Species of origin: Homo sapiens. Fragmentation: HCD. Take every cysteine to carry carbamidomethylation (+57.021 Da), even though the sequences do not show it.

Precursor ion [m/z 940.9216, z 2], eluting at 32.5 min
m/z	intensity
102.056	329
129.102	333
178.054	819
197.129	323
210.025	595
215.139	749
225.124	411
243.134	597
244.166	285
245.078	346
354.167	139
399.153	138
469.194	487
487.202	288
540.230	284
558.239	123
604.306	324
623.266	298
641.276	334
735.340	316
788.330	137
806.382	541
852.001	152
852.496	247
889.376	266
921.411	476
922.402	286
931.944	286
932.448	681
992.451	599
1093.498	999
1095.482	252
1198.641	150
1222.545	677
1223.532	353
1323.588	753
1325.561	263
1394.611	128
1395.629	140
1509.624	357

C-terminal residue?
S, that is, serine.

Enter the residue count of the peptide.
17 residues in total.

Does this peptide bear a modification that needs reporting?
Negative.

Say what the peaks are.
102.056 = a1+, 215.139 = a2+, 225.124 = b2-H2O+, 243.134 = b2+, 245.078 = int(ED), 354.167 = b3-H2O+, 469.194 = b4-H2O+, 487.202 = b4+, 540.230 = b5-H2O+, 558.239 = b5+, 604.306 = y5+, 641.276 = b6-H2O+, 735.340 = y6+, 788.330 = b7+, 806.382 = y7+, 889.376 = b8+, 921.411 = y8+, 992.451 = y9+, 1093.498 = y10+, 1222.545 = y11+, 1323.588 = y12+, 1394.611 = y13+, 1509.624 = y14+

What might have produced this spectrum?
ELEDATETADAMNREVS (confidence 0.90)

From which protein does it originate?
Myosin-9 (MYH9, P35579), residues 1899 to 1915.

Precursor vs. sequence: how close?
Error in ppm: +9.6 (calculated m/z 940.9126).

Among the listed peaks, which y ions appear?
y5, y6, y7, y8, y9, y10, y11, y12, y13 and y14.